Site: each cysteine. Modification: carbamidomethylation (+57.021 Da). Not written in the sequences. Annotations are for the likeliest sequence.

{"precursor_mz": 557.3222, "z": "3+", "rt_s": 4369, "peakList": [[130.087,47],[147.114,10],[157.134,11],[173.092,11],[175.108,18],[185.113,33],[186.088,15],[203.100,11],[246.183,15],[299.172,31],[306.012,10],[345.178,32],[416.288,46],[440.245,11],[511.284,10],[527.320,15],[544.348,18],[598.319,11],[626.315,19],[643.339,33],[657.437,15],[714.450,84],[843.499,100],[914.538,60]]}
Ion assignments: 130.087 -> y1-NH3; 147.114 -> y1; 173.092 -> TA internal; 175.108 -> a2; 186.088 -> AN internal; 203.100 -> b2; 246.183 -> y2; 299.172 -> LAN internal; 345.178 -> b4; 416.288 -> y4; 440.245 -> b5-H2O; 511.284 -> b6-H2O; 527.320 -> y5-NH3; 544.348 -> y5; 626.315 -> b7-NH3; 643.339 -> b7; 657.437 -> y6; 714.450 -> y7; 843.499 -> y8; 914.538 -> y9
Ranked matches:
* TTAALANLAEGIQGLVK: 99%
Modified residues: none | Formula: C73H128N20O24 | Precursor error: +2.2 ppm | Cleavages seen: 11 of 16 | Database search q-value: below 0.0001 | Protein: Uncharacterized protein (BruAb1_1698, Q57BG7) | Location: 285-301 | Precursor neutral mass: 1668.945 Da | Residues whose order the peaks leave open: L5-N7, G14-L15

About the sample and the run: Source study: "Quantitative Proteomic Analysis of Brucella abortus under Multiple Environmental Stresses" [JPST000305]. Sample origin: Brucella abortus. Conditions of this sample: strain: 104-M; material: cells. Digestion enzyme: trypsin. The spectra were recorded on Q Exactive.